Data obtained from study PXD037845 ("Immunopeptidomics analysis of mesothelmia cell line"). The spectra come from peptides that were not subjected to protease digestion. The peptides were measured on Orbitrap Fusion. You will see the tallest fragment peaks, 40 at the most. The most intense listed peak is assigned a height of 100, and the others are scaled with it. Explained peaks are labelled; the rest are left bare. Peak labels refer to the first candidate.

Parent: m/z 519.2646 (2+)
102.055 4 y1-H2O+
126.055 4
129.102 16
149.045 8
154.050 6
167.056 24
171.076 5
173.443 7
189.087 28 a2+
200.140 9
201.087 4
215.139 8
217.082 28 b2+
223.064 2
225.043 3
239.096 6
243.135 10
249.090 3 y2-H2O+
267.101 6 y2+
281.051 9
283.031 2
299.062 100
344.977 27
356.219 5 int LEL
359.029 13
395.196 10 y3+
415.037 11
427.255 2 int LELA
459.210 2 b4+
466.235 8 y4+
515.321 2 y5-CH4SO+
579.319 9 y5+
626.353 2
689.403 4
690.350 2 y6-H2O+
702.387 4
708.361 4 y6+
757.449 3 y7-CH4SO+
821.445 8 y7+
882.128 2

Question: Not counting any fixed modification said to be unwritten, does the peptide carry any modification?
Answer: Yes, the peptide carries oxidation on M8.

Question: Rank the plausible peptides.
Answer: SELELAKM(ox)T
ID confidence: high, 99%

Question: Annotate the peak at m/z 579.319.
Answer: m/z 579.319: y5+, the last 5 residues (LAKMT), charge 1+.

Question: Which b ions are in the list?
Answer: b2 and b4.

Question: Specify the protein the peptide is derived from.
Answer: Nuclear mitotic apparatus protein 1 (NUMA1, Q14980), residues 91 to 99.

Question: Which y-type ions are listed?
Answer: y2, y3, y4, y5, y6 and y7.